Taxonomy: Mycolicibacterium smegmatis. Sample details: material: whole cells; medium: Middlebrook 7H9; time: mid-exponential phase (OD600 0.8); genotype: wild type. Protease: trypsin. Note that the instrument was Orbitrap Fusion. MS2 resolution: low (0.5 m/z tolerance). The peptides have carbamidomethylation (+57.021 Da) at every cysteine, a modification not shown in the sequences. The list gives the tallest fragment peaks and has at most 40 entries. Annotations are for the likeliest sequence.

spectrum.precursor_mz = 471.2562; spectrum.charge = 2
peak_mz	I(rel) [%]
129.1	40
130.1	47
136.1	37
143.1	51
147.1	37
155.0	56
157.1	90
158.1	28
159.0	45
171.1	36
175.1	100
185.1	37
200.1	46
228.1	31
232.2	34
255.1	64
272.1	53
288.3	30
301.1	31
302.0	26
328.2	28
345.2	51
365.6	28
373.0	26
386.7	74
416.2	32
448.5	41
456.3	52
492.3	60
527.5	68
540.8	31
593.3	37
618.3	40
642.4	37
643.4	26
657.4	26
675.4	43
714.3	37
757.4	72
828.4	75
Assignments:
157.1 → a2
175.1 → y1
185.1 → b2
272.1 → y2 or a3
456.3 → y4
527.5 → y5
642.4 → y6
757.4 → y7
828.4 → y8
Peptide call: LADDAALPR - 99%
PTMs: none
Theoretical neutral mass: 940.4978 Da
Cleavages seen: 6 of 8
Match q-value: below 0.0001
Protein match: Amidohydrolase 3 (MSMEI_3771, I7GCB4)
Protein's organism: Mycolicibacterium smegmatis
Observed mass: 940.498 Da